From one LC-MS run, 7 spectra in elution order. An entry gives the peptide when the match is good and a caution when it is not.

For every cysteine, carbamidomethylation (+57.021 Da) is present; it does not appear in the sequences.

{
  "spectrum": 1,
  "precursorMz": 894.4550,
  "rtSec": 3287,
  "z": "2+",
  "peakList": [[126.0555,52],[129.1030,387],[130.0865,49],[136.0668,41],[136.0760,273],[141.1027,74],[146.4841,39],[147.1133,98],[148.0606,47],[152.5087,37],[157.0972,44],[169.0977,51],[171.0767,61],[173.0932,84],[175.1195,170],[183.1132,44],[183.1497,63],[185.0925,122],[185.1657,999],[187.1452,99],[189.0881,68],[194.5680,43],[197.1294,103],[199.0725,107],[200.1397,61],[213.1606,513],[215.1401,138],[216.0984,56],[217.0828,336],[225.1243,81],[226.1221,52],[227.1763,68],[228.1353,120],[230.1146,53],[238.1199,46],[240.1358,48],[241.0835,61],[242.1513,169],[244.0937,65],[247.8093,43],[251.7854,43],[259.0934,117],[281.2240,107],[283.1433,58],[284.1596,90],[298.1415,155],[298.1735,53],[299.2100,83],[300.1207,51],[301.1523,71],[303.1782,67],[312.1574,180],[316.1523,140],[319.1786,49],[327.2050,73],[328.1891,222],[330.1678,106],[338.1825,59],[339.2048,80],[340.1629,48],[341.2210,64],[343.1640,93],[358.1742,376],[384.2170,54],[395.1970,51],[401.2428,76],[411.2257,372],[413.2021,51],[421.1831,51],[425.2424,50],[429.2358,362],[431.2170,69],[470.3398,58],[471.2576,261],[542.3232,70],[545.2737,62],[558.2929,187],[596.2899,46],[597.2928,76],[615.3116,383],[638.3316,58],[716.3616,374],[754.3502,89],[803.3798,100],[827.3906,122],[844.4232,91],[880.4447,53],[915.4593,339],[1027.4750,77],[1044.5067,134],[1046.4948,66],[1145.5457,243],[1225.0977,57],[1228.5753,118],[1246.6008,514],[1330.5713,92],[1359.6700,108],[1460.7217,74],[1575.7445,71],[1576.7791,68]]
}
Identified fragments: {"y1": 147.1133, "y3": 301.1523, "y4": 358.1742, "y5": 471.2576, "y6": 558.2929, "y7": 615.3116, "y8": 716.3616, "y9": 844.4232, "y10": 915.4593, "y11": 1044.5067, "y12": 1145.5457, "y13": 1246.6008, "y14": 1359.6700, "y15": 1460.7217, "y16": 1575.7445, "b2": 213.1606, "b3": 328.1891, "b4": 429.2358, "b5": 542.3232, "y1-H2O": 129.1030, "y1-NH3": 130.0865, "y3-H2O": 283.1433, "y4-H2O": 340.1629, "y7-H2O": 597.2928, "y9-NH3": 827.3906, "y11-NH3": 1027.4750, "y13-H2O": 1228.5753, "b4-H2O": 411.2257, "a2": 185.1657, "a4": 401.2428, "int. TI-CO": 187.1452, "int. DT-CO": 189.0881, "int. TI-H2O": 197.1294, "int. DT-H2O": 199.0725, "int. TI": 215.1401, "int. DT": 217.0828, "int. QT": 230.1146, "int. VDT-H2O": 298.1415, "int. DTI-H2O": 312.1574, "int. VDT": 316.1523, "int. DTI": 330.1678, "int. DTIT": 431.2170}
Possible identities: {"IVDTITTEAQTGSIGD(-18.01)GK": 0.85}

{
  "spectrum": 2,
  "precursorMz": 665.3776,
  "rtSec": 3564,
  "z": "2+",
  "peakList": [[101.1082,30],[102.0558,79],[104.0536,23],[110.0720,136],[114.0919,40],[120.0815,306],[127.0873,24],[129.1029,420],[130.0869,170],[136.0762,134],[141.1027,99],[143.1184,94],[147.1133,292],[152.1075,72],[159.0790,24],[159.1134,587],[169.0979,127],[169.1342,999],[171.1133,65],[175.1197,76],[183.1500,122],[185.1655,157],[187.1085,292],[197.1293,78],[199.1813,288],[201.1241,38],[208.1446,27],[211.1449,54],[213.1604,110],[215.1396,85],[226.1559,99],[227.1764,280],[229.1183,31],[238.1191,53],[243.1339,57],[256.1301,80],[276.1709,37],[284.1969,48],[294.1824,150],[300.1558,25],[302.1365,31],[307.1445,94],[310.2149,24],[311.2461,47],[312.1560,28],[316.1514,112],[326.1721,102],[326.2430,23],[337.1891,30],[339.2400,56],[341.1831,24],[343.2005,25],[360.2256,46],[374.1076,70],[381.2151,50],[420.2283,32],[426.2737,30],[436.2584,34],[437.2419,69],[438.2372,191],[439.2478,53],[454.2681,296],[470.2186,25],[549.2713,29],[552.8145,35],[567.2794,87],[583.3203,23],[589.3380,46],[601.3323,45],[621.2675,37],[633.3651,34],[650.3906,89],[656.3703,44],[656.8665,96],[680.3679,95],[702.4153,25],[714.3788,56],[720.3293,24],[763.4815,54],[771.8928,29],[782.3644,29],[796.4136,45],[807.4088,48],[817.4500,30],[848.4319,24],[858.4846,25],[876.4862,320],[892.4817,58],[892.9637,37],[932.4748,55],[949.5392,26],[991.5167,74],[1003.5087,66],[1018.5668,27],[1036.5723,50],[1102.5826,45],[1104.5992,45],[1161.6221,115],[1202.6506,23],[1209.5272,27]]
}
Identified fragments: {"y1": 147.1133, "y3": 360.2256, "y5": 589.3380, "y6": 702.4153, "y7": 817.4500, "y8": 932.4748, "y9": 1003.5087, "y10": 1102.5826, "b2": 227.1764, "b3": 326.2430, "y1-H2O": 129.1029, "y1-NH3": 130.0869, "y3-NH3": 343.2005, "a2": 199.1813, "parent-NH3^2+": 656.3703, "imm(K)": 101.1082, "parent-NH3^2+ isotope": 656.8665}
Possible identities: {"ILVADDITQNVK as its M+1 isotope": 0.98}

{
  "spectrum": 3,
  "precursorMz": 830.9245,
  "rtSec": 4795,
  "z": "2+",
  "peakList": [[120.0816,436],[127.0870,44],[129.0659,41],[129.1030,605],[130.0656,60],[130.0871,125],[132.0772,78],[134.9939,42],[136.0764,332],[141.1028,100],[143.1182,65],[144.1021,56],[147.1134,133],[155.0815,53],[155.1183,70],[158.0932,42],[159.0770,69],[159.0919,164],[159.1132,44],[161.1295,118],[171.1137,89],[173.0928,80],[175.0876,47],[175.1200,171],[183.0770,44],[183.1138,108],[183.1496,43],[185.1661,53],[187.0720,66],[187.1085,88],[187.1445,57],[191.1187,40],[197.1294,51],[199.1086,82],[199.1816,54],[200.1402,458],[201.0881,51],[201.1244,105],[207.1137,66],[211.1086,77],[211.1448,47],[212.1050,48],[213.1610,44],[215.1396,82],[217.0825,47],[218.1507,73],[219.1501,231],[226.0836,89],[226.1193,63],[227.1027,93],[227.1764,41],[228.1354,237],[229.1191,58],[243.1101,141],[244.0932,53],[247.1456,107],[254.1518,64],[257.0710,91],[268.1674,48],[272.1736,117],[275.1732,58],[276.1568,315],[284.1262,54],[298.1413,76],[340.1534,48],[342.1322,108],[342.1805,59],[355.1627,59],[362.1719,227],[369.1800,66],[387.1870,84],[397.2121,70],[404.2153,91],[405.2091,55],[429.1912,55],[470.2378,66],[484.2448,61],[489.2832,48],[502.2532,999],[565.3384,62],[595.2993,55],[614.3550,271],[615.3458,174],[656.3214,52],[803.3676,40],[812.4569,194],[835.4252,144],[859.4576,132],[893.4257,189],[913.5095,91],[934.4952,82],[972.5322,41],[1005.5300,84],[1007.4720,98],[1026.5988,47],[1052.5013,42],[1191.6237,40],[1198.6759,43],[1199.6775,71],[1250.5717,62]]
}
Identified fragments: nothing assigned
Possible identities: no reliable match

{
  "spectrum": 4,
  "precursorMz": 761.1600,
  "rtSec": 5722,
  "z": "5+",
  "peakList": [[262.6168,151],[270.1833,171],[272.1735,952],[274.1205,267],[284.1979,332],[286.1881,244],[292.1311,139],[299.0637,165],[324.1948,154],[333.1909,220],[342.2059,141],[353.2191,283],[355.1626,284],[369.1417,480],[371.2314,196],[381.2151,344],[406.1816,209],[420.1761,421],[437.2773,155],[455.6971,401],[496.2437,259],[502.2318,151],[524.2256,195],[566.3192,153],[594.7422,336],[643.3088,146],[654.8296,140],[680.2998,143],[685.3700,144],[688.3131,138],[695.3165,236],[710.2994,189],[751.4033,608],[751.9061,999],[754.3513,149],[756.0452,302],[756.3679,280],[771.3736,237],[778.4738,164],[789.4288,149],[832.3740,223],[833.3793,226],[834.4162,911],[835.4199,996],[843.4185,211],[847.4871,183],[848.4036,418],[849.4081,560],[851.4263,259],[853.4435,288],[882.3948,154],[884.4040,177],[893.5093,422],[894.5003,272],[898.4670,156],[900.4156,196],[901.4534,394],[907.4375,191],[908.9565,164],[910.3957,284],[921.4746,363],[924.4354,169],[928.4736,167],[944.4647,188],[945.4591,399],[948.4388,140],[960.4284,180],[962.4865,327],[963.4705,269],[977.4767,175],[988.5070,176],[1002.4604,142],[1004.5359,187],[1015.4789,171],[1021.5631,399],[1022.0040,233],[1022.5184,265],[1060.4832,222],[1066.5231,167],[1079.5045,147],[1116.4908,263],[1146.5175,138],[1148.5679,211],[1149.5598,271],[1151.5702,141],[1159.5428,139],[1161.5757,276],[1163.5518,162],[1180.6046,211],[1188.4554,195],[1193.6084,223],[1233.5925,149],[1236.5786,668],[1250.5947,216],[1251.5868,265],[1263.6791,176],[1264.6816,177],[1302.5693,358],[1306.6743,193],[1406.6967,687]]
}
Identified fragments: {"y3": 381.2151, "y4": 496.2437, "y5": 643.3088, "y6": 771.3736, "y7": 900.4156, "y9": 1116.4908, "y10": 1302.5693, "b4": 524.2256, "b4^2+": 262.6168, "b5": 710.2994, "b6^2+": 420.1761, "b7": 910.3957, "b7^2+": 455.6971, "b9^2+": 594.7422, "b14^2+": 833.3793, "y6-NH3": 754.3513, "y7-H2O": 882.3948, "b16-H2O^2+": 924.4354}
Possible identities: {"DHRDWEAYDIGLHGTVYQVNKWDTEQFDFSK as its M+2 isotope": 0.80, "DHRDWEAYDIGLHGTVYQ(+0.98)VNKWDTEQFDFSK as its M+1 isotope": 0.05}
Deamidation and a 13C precursor both add about 1 Da.

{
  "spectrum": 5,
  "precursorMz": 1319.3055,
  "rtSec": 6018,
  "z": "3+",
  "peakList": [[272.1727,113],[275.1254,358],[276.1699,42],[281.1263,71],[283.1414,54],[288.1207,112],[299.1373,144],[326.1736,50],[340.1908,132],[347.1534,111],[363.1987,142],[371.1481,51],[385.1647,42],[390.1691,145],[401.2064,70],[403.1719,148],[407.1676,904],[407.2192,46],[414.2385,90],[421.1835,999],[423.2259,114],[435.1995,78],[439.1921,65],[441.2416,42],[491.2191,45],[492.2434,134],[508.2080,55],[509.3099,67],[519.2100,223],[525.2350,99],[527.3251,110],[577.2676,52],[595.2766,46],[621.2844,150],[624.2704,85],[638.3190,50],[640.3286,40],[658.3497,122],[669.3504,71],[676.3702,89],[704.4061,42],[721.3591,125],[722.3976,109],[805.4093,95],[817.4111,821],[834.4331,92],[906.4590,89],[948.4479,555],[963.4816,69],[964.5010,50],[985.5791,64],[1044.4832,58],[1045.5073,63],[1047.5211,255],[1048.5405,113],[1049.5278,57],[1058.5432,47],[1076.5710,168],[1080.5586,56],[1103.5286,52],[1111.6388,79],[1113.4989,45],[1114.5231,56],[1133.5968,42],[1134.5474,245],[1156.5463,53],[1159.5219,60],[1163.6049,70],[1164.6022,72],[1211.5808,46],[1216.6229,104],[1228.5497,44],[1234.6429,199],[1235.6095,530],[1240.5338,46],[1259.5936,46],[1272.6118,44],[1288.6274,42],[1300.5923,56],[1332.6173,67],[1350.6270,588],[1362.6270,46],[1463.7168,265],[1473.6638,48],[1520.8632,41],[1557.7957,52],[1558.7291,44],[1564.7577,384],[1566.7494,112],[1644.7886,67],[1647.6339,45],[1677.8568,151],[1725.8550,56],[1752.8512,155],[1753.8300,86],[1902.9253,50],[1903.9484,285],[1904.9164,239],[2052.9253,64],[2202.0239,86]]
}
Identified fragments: {"y2": 276.1699, "y3": 363.1987, "y4": 492.2434, "y5": 621.2844, "y7": 817.4111, "y8": 948.4479, "y9": 1047.5211, "y10": 1134.5474, "y11": 1235.6095, "y12": 1350.6270, "y13": 1463.7168, "y14": 1564.7577, "y15": 1677.8568, "y17": 1903.9484, "b3": 288.1207, "b4": 401.2064, "b6": 658.3497, "b7": 805.4093, "b8": 906.4590, "b9": 963.4816, "b10": 1076.5710, "b11": 1163.6049, "b12": 1234.6429, "b16": 1752.8512, "y12-H2O": 1332.6173, "y19-NH3^2+": 1044.4832, "y29-NH3^2+": 1566.7494, "b6-H2O": 640.3286, "b10-H2O": 1058.5432, "b12-H2O": 1216.6229, "int. PSN-H2O": 281.1263, "int. PSN": 299.1373, "int. PVE": 326.1736, "int. PEL": 340.1908, "int. PYE": 390.1691, "int. PYEE": 519.2100, "int. PSNPE": 525.2350, "int. PSNPEL": 638.3190, "int. PELTID": 669.3504, "b11 isotope": 1164.6022}
Possible identities: {"TGEIKEFTGISAPYEEPSNPELTIDTSVMPVEESTR as its M+2 isotope": 0.75, "TGEIKEFTGISAPYEEPSN(+0.98)PELTIDTSVMPVEESTR as its M+1 isotope": 0.20}
Deamidation and a 13C precursor both add about 1 Da.

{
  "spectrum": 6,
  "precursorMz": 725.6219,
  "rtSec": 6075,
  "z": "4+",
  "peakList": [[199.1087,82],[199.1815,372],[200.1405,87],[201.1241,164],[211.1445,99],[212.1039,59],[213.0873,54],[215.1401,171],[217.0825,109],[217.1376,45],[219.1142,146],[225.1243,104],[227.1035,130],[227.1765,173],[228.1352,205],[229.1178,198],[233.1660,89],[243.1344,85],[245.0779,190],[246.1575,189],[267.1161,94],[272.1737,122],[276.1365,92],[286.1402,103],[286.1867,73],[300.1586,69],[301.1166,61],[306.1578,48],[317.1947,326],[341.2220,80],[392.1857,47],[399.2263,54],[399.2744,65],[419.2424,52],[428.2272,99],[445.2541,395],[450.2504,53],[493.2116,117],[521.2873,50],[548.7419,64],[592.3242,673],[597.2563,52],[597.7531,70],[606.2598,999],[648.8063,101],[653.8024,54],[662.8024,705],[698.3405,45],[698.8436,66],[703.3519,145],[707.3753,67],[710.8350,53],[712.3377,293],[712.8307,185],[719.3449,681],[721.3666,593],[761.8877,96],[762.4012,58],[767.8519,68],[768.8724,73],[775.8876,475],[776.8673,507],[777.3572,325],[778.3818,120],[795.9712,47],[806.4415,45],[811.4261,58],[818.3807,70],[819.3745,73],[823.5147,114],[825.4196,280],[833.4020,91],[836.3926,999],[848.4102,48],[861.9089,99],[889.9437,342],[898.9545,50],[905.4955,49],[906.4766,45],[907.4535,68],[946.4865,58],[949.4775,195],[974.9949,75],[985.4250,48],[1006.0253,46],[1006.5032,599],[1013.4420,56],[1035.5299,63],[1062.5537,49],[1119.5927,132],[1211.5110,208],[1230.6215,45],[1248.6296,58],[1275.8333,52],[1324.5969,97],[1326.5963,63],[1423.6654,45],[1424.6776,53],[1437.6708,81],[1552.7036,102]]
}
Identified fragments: {"y2": 246.1575, "y3": 317.1947, "y4": 445.2541, "y5": 592.3242, "y6": 721.3666, "y7": 836.3926, "y8": 949.4775, "y9": 1006.5032, "y10": 1119.5927, "y11": 1248.6296, "b2": 227.1765, "b12": 1437.6708, "b12^2+": 719.3449, "b13^2+": 775.8876, "b14^2+": 825.4196, "b15^2+": 889.9437, "b16^2+": 946.4865, "b17^2+": 974.9949, "y4-NH3": 428.2272, "y6-H2O": 703.3519, "y7-H2O": 818.3807, "y7-NH3": 819.3745, "y11-H2O": 1230.6215, "b12-NH3^2+": 710.8350, "a2": 199.1815, "int. PE-CO": 199.1087, "int. DL-CO": 201.1241, "int. LP": 211.1445, "int. EL-CO": 215.1401, "int. DE-CO": 217.0825, "int. EL-H2O": 225.1243, "int. PE": 227.1035, "int. DL": 229.1178, "int. EL": 243.1344, "int. DE": 245.0779, "int. FQ": 276.1365, "int. GLD": 286.1402, "int. ELG": 300.1586, "int. EGN": 301.1166, "int. VELG": 399.2263}
Possible identities: {"LLPEHEREGNFDLVELGLDEFQAAR as its M+2 isotope": 0.99}

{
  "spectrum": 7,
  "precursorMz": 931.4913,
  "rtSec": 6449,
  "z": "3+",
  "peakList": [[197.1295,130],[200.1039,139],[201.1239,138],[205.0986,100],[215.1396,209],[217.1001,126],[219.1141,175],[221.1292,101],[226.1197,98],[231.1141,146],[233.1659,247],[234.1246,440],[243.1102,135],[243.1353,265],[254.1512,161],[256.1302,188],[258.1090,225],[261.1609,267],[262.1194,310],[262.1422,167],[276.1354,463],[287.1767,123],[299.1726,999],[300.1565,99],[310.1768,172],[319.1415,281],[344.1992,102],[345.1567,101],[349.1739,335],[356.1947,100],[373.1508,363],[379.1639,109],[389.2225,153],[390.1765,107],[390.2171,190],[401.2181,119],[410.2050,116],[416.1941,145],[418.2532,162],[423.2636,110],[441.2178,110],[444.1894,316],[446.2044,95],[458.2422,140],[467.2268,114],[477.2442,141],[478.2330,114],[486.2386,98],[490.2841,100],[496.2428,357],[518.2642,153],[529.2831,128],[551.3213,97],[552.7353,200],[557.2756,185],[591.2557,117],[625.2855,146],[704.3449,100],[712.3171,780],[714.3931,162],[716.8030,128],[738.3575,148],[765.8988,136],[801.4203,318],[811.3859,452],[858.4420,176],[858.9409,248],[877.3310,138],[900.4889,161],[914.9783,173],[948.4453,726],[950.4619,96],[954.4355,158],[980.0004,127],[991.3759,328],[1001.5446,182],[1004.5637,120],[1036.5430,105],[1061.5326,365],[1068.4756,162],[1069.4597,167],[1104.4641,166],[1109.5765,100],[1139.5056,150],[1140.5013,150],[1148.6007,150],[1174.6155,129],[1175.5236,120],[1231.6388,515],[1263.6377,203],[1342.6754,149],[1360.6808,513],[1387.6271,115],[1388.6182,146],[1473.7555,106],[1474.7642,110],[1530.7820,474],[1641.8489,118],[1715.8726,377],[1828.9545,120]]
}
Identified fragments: {"y2": 262.1422, "y3": 349.1739, "y4": 496.2428, "y5": 625.2855, "y6": 712.3171, "y7": 811.3859, "y8": 948.4453, "y9": 1061.5326, "y10": 1174.6155, "y11": 1231.6388, "y12": 1360.6808, "y13": 1473.7555, "y14": 1530.7820, "y14^2+": 765.8988, "y16": 1715.8726, "y16^2+": 858.4420, "y17": 1828.9545, "y17^2+": 914.9783, "y20^2+": 1109.5765, "b3": 299.1726, "b22^2+": 1148.6007, "y4-H2O": 478.2330, "y12-H2O": 1342.6754, "b5-NH3": 486.2386, "b6-NH3": 557.2756, "b7-NH3": 704.3449, "int. GQG": 243.1102, "int. FGA": 276.1354, "int. ELG": 300.1565, "int. NFG": 319.1415, "int. LGQG": 356.1947, "int. GAFL": 389.2225, "int. ANFG": 390.1765, "y16^2+ isotope": 858.9409, "y13 isotope": 1474.7642}
Possible identities: {"LANFGAFLELGQGIEGLLHVSEFSDK as its M+1 isotope": 0.95}

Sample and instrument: Species in the dataset: Candidatus Kuenenia stuttgartensis and Candidatus Brocadia sapporoensis. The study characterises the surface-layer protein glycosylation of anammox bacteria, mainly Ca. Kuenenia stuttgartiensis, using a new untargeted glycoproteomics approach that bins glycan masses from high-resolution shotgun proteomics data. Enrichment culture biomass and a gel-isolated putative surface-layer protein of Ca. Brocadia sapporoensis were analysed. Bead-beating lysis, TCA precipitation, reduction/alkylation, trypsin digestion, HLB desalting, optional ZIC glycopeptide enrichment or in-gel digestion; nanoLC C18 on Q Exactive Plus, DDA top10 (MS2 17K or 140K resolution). For digestion, trypsin was used. Fragmented using HCD.